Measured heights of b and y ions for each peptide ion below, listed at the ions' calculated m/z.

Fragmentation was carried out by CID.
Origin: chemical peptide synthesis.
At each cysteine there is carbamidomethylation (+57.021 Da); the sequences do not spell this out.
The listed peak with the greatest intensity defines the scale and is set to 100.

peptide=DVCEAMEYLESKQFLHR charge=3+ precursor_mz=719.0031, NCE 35
213.135; 0.1% (y3^2+)
215.103; 1.4% (b2)
312.178; 0.7% (y2)
350.698; 0.1% (y5^2+)
375.133; 3.6% (b3)
425.262; 0.8% (y3)
458.262; 1.3% (y7^2+)
504.176; 1.7% (b4)
522.783; 1.5% (y8^2+)
572.330; 0.6% (y4)
575.213; 2.5% (b5)
579.325; 2.2% (y9^2+)
660.857; 4.5% (y10^2+)
700.389; 5.2% (y5)
725.378; 1.3% (y11^2+)
728.310; 0.4% (b12^2+)
790.898; 20.7% (y12^2+)
792.339; 3.0% (b13^2+)
826.417; 29.3% (y13^2+)
828.484; 1.4% (y6)
835.296; 1.1% (b7)
865.874; 0.4% (b14^2+)
890.938; 40.2% (y14^2+)
915.516; 1.1% (y7)
922.416; 1.0% (b15^2+)
970.953; 100.0% (y15^2+)
990.945; 1.4% (b16^2+)
998.359; 0.6% (b8)
1020.487; 0.3% (y16^2+)
1044.558; 0.3% (y8)
1111.443; 0.5% (b9)
1157.643; 0.2% (y9)
1240.486; 0.1% (b10)
1320.706; 0.1% (y10)
1327.518; 0.1% (b11)
1455.613; 0.1% (b12)

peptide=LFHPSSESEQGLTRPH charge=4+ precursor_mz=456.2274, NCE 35
137.082; 0.1% (y3^3+)
156.077; 4.5% (y1)
208.459; 0.1% (y5^3+)
248.139; 0.3% (b4^2+)
253.130; 5.3% (y2)
255.643; 3.3% (y4^2+)
261.160; 2.0% (b2)
270.152; 0.4% (y7^3+)
291.655; 6.7% (b5^2+)
312.185; 5.7% (y5^2+)
313.167; 1.7% (y8^3+)
335.171; 2.8% (b6^2+)
340.696; 16.7% (y6^2+)
342.177; 13.9% (y9^3+)
385.191; 0.8% (y10^3+)
398.219; 26.3% (b3)
399.693; 24.8% (b7^2+)
404.725; 19.0% (y7^2+)
409.231; 4.4% (y3)
414.202; 2.6% (y11^3+)
443.209; 29.0% (b8^2+)
443.213; 29.0% (y12^3+)
475.564; 56.1% (y13^3+)
495.271; 2.4% (b4)
507.730; 6.3% (b9^2+)
510.278; 28.5% (y4)
512.762; 100.0% (y9^2+)
521.250; 19.2% (y14^3+)
523.927; 2.3% (b14^3+)
556.278; 3.3% (b15^3+)
570.273; 86.2% (y15^3+)
571.759; 5.2% (b10^2+)
577.283; 6.0% (y10^2+)
582.303; 8.5% (b5)
600.270; 14.5% (b11^2+)
620.799; 10.9% (y11^2+)
623.362; 5.4% (y5)
656.812; 2.3% (b12^2+)
664.315; 2.7% (y12^2+)
669.336; 7.7% (b6)
680.384; 15.2% (y6)
707.336; 0.2% (b13^2+)
712.842; 29.5% (y13^2+)
781.371; 1.1% (y14^2+)
785.386; 1.9% (b14^2+)
798.378; 7.7% (b7)
808.442; 1.3% (y7)
885.410; 1.7% (b8)
1014.453; 0.9% (b9)
1024.517; 0.2% (y9)
1153.560; 0.1% (y10)
1199.533; 0.1% (b11)

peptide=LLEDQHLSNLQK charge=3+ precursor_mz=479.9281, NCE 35
147.113; 0.4% (y1)
227.175; 8.5% (b2)
275.171; 0.2% (y2)
295.169; 0.1% (y5^2+)
351.711; 0.2% (y6^2+)
356.218; 0.6% (b3)
368.685; 0.5% (b6^2+)
388.255; 0.3% (y3)
420.240; 0.4% (y7^2+)
425.227; 0.7% (b7^2+)
468.743; 0.9% (b8^2+)
471.245; 7.7% (b4)
484.270; 0.5% (y8^2+)
502.298; 0.7% (y4)
541.783; 5.3% (y9^2+)
582.306; 0.5% (b10^2+)
589.330; 3.1% (y5)
599.304; 0.2% (b5)
606.304; 100.0% (y10^2+)
646.336; 0.6% (b11^2+)
662.846; 20.0% (y11^2+)
702.414; 1.7% (y6)
736.362; 0.2% (b6)
839.473; 0.2% (y7)
936.479; 0.1% (b8)
1082.559; 0.1% (y9)

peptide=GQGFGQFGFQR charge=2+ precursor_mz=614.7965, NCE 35
175.119; 1.5% (y1)
186.087; 7.3% (b2)
243.109; 8.4% (b3)
303.178; 13.8% (y2)
390.177; 13.5% (b4)
391.701; 2.2% (y6^2+)
420.212; 2.8% (y7^2+)
447.199; 2.6% (b5)
450.246; 16.3% (y3)
493.746; 7.1% (y8^2+)
507.267; 72.3% (y4)
522.257; 34.4% (y9^2+)
575.257; 9.4% (b6)
586.286; 4.2% (y10^2+)
654.336; 81.5% (y5)
722.326; 11.0% (b7)
779.347; 3.9% (b8)
782.394; 21.8% (y6)
839.416; 100.0% (y7)
926.416; 5.9% (b9)
986.484; 20.4% (y8)
1043.506; 74.9% (y9)
1054.474; 9.5% (b10)

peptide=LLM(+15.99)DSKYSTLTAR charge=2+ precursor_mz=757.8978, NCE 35
227.175; 2.3% (b2)
246.156; 2.0% (y2)
347.204; 8.3% (y3)
374.211; 4.7% (b3)
406.219; 0.7% (y7^2+)
434.218; 1.0% (b7^2+)
460.288; 8.2% (y4)
470.267; 2.8% (y8^2+)
477.734; 0.9% (b8^2+)
489.238; 9.4% (b4)
513.783; 7.1% (y9^2+)
528.258; 2.2% (b9^2+)
561.336; 12.0% (y5)
571.296; 6.7% (y10^2+)
576.270; 11.1% (b5)
644.814; 100.0% (y11^2+)
648.367; 44.4% (y6)
670.842; 3.6% (b12^2+)
701.356; 34.4% (y12^2+)
704.365; 18.0% (b6)
811.431; 92.1% (y7)
867.428; 15.4% (b7)
939.526; 28.9% (y8)
954.460; 5.7% (b8)
1026.558; 43.5% (y9)
1055.508; 2.9% (b9)
1141.585; 38.1% (y10)
1168.592; 7.1% (b10)
1269.640; 3.2% (b11)
1288.620; 11.4% (y11)
1340.677; 4.0% (b12)
1401.704; 0.1% (y12)

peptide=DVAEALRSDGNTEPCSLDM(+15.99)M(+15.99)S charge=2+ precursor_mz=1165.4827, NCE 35
400.121; 1.6% (y3)
415.182; 0.1% (b4)
486.219; 0.6% (b5)
515.148; 4.4% (y4)
599.304; 1.4% (b6)
615.291; 0.2% (b12^2+)
628.232; 1.4% (y5)
715.264; 3.6% (y6)
728.339; 0.3% (b14^2+)
755.405; 7.7% (b7)
808.354; 0.1% (b15^2+)
842.437; 2.6% (b8)
866.335; 0.3% (y15^2+)
875.294; 0.8% (y7)
908.413; 7.6% (b17^2+)
922.877; 0.6% (y16^2+)
957.464; 9.4% (b9)
958.395; 5.6% (y17^2+)
972.347; 100.0% (y8)
1014.485; 3.7% (b10)
1022.916; 1.7% (y18^2+)
1058.435; 2.9% (y19^2+)
1101.390; 11.7% (y9)
1107.969; 0.8% (y20^2+)
1112.961; 7.8% (b20^2+)
1128.528; 8.4% (b11)
1202.437; 5.0% (y10)
1229.576; 10.1% (b12)
1316.480; 1.7% (y11)
1358.618; 98.8% (b13)
1373.502; 5.9% (y12)
1455.671; 0.9% (b14)
1488.529; 2.0% (y13)
1575.561; 4.5% (y14)
1615.702; 3.7% (b15)
1702.734; 1.2% (b16)
1731.662; 2.2% (y15)
1815.818; 6.9% (b17)
1844.746; 0.9% (y16)
1915.783; 0.3% (y17)
1930.845; 2.1% (b18)

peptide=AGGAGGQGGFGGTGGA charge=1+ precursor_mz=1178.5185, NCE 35
362.167; 0.7% (y5)
371.167; 1.0% (b6)
419.188; 5.2% (y6)
499.226; 5.9% (b7)
556.247; 4.2% (b8)
566.257; 11.0% (y7)
613.269; 5.8% (b9)
623.278; 17.1% (y8)
680.300; 83.0% (y9)
760.337; 43.9% (b10)
808.358; 22.8% (y10)
817.359; 19.4% (b11)
865.380; 39.7% (y11)
874.380; 18.1% (b12)
922.401; 100.0% (y12)
975.428; 54.6% (b13)
993.438; 25.1% (y13)
1032.449; 45.9% (b14)
1050.460; 97.0% (y14)
1089.471; 31.3% (b15)
1107.481; 19.9% (y15)

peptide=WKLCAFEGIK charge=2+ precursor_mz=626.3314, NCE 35
260.197; 0.3% (y2)
297.168; 0.4% (y5^2+)
315.182; 12.7% (b2)
317.218; 5.2% (y3)
332.687; 0.1% (y6^2+)
428.266; 12.5% (b3)
446.261; 2.9% (y4)
469.244; 6.9% (y8^2+)
496.737; 0.8% (b8^2+)
533.292; 13.3% (y9^2+)
553.279; 0.6% (b9^2+)
588.296; 2.4% (b4)
593.329; 5.7% (y5)
659.333; 1.5% (b5)
664.366; 9.4% (y6)
806.402; 2.1% (b6)
824.397; 35.7% (y7)
935.444; 5.8% (b7)
937.481; 100.0% (y8)
992.466; 1.4% (b8)
1065.576; 2.3% (y9)
1105.550; 9.2% (b9)

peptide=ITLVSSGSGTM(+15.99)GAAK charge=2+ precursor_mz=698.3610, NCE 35
215.139; 2.6% (b2)
218.150; 3.6% (y2)
289.187; 0.8% (y3)
326.160; 0.3% (y7^2+)
328.223; 6.7% (b3)
346.208; 6.2% (y4)
369.676; 0.7% (y8^2+)
398.187; 1.3% (y9^2+)
427.292; 19.5% (b4)
441.703; 0.5% (y10^2+)
485.219; 3.3% (y11^2+)
493.244; 6.0% (y5)
514.324; 5.4% (b5)
591.295; 15.5% (y13^2+)
594.292; 6.3% (y6)
601.356; 6.3% (b6)
641.819; 4.3% (y14^2+)
651.313; 27.7% (y7)
658.377; 7.2% (b7)
738.345; 20.1% (y8)
745.409; 6.2% (b8)
795.367; 42.8% (y9)
802.430; 1.9% (b9)
882.399; 38.3% (y10)
903.478; 2.2% (b10)
969.431; 100.0% (y11)
1050.514; 6.3% (b11)
1068.499; 21.9% (y12)
1107.535; 1.0% (b12)
1178.572; 9.2% (b13)
1181.583; 6.5% (y13)
1249.609; 6.5% (b14)
1282.631; 0.4% (y14)

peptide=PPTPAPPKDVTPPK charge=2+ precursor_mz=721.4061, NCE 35
195.113; 0.1% (b2)
244.166; 12.0% (y2)
296.160; 12.6% (b3)
341.218; 74.8% (y3)
392.732; 0.4% (y7^2+)
393.213; 0.6% (b4)
441.258; 0.9% (y8^2+)
442.266; 11.5% (y4)
451.243; 0.6% (b9^2+)
464.250; 17.1% (b5)
489.785; 24.5% (y9^2+)
500.777; 1.4% (b10^2+)
525.303; 3.4% (y10^2+)
541.334; 23.1% (y5)
551.301; 1.9% (b11^2+)
561.303; 1.0% (b6)
573.830; 17.7% (y11^2+)
599.827; 9.0% (b12^2+)
624.353; 25.0% (y12^2+)
648.353; 3.7% (b13^2+)
656.361; 8.1% (y6)
658.356; 3.0% (b7)
672.880; 26.3% (y13^2+)
784.456; 0.7% (y7)
786.451; 8.5% (b8)
881.509; 4.3% (y8)
901.478; 32.8% (b9)
978.562; 34.8% (y9)
1000.546; 10.5% (b10)
1049.599; 4.6% (y10)
1101.594; 100.0% (b11)
1146.652; 40.9% (y11)
1198.647; 1.7% (b12)
1247.699; 7.2% (y12)
1295.699; 1.1% (b13)
1344.752; 2.0% (y13)

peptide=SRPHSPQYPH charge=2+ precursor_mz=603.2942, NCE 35
244.140; 8.6% (b2)
253.130; 27.5% (y2)
283.146; 0.2% (b5^2+)
341.193; 0.5% (b3)
395.701; 2.5% (b7^2+)
416.193; 7.5% (y3)
433.201; 0.5% (y7^2+)
477.233; 19.0% (b8^2+)
478.252; 15.2% (b4)
481.728; 0.7% (y8^2+)
525.759; 25.5% (b9^2+)
544.251; 1.3% (y4)
559.778; 0.3% (y9^2+)
565.284; 29.9% (b5)
641.304; 25.1% (y5)
662.337; 0.6% (b6)
728.336; 10.4% (y6)
790.395; 23.8% (b7)
865.395; 1.1% (y7)
953.459; 100.0% (b8)
962.448; 26.1% (y8)
1050.512; 2.2% (b9)

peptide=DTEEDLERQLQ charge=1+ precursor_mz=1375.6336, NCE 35
388.219; 0.1% (y3)
475.167; 0.5% (b4)
544.320; 9.6% (y4)
590.194; 0.7% (b5)
673.363; 1.5% (y5)
703.278; 1.3% (b6)
786.447; 49.8% (y6)
832.321; 1.6% (b7)
901.474; 12.7% (y7)
988.422; 9.8% (b8)
1030.516; 16.2% (y8)
1116.480; 7.0% (b9)
1159.559; 2.5% (y9)
1229.564; 15.7% (b10)
1260.607; 100.0% (y10)

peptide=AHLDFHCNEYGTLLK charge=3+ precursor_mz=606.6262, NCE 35
187.144; 0.2% (y3^2+)
209.103; 20.9% (b2)
219.111; 0.1% (b4^2+)
260.197; 2.6% (y2)
266.179; 0.1% (y5^2+)
322.187; 8.2% (b3)
347.710; 3.8% (y6^2+)
361.174; 4.6% (b6^2+)
373.281; 1.4% (y3)
412.232; 0.5% (y7^2+)
437.214; 24.6% (b4)
441.190; 7.3% (b7^2+)
469.253; 0.3% (y8^2+)
474.329; 1.2% (y4)
498.211; 5.4% (b8^2+)
531.350; 7.2% (y5)
549.268; 9.5% (y9^2+)
562.733; 8.7% (b9^2+)
617.798; 6.0% (y10^2+)
644.264; 2.9% (b10^2+)
672.775; 5.2% (b11^2+)
691.332; 100.0% (y11^2+)
694.413; 15.3% (y6)
721.342; 9.6% (b6)
723.299; 6.3% (b12^2+)
748.846; 36.2% (y12^2+)
823.456; 7.4% (y7)
873.917; 2.1% (y14^2+)
881.372; 0.5% (b7)
937.499; 10.9% (y8)
995.415; 0.3% (b8)
1097.530; 13.1% (y9)
1124.458; 0.7% (b9)
1234.589; 0.4% (y10)
1287.521; 0.2% (b10)
1344.543; 0.2% (b11)
1381.657; 0.1% (y11)
1445.590; 0.2% (b12)
1496.684; 0.1% (y12)
1558.674; 0.1% (b13)

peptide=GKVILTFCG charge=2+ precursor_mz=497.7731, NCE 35
186.124; 4.5% (b2)
236.070; 25.5% (y2)
256.184; 0.1% (b5^2+)
285.192; 5.5% (b3)
380.242; 2.5% (b7^2+)
383.138; 64.8% (y3)
398.276; 67.8% (b4)
460.257; 42.2% (b8^2+)
469.262; 2.8% (y8^2+)
484.186; 97.9% (y4)
511.360; 100.0% (b5)
597.270; 72.3% (y5)
612.408; 58.0% (b6)
710.354; 9.5% (y6)
759.476; 23.4% (b7)
809.423; 7.2% (y7)
919.507; 0.4% (b8)
937.518; 0.1% (y8)